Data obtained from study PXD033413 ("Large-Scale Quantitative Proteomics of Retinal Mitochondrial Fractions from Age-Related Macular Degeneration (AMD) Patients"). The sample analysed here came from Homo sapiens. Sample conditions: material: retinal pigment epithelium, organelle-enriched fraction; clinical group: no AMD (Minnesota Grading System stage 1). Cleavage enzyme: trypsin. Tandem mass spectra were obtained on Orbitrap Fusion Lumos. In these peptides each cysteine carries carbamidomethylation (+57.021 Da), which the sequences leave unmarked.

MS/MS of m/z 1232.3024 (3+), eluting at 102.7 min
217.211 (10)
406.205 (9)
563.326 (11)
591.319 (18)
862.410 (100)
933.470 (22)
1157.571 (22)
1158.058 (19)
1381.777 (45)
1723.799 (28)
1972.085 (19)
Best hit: KPPGTPPPSALPLGAPPPDALPPGPTPEDSPSLETGSR - 0.60
Measured neutral mass: 3693.885 Da
Explained peaks: 862.41 y17++; 933.47 y9; 1157.57 y23++; 1381.78 b15; 1723.80 y17; 1972.09 b21